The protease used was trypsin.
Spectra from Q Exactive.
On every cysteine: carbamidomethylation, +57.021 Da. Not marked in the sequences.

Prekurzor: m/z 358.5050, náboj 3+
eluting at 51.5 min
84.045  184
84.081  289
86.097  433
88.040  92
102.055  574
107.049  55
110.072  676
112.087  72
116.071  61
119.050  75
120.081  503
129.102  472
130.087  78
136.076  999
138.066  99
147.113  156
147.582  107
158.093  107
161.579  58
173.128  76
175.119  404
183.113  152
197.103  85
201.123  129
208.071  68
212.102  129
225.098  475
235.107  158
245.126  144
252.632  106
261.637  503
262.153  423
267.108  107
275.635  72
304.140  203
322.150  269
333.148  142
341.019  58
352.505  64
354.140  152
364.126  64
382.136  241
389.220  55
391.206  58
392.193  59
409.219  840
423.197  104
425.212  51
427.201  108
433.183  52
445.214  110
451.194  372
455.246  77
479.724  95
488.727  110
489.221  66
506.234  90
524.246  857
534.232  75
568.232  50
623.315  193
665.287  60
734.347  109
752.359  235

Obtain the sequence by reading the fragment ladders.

For precursor m/z 358.5050 and charge 3+: neutral mass 1072.493 Da.

From a start of water plus a proton (19.018), the y ions read from the C-terminal end:
y1 175.119: +156.101 = R
y2 262.153: +87.034 = S
y3 409.219: +147.066 = F
y4 524.246: +115.027 = D
y5 623.315: +99.069 = V
y6 752.359: +129.044 = E
Gap from the last y ion to MH+: 321.14 = a gap, not read here

b-ion series, N-terminus onward, starting at 1.007 (a proton):
b? 322.150: +321.143 = a gap, not read here
b? 451.194: +129.044 = E
b? 665.287: +214.093 = maybe D + V; order not shown
Gap between the last b ion and the whole peptide (MH+, less water): 390.20 = a gap, not read here

Partial sequence: <gap 321.143>EVDFSR.

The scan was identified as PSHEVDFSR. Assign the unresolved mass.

The gap of 321.143 is PSH, calculated 321.144.
Total: 1072.494 Da calculated, 1072.493 Da from the precursor.

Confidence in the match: secure, 99%
Interpreted peaks:
mz,ion
524.25,y4
409.22,y3
110.07,H immonium
102.06,E immonium
120.08,F immonium
225.10,internal SH
262.15,y2
175.12,y1
451.19,b4
322.15,b3
752.36,y6
304.14,b3-H2O
623.32,y5
84.05,E-H2O immonium
235.11,internal FS
354.14,internal SHE
245.13,y2-NH3
333.15,b6++
488.73,y8++
445.21,y7++
734.35,y6-H2O
158.09,y1-NH3
267.11,internal HE
423.20,a4
479.72,y8-H2O++
88.04,D immonium
506.23,y4-H2O
197.10,internal SH-CO
275.64,b5++
112.09,R-NH3 immonium
352.51,parent-H2O+++
665.29,b6
392.19,y3-NH3
161.58,b3++
391.21,y3-H2O
433.18,b4-H2O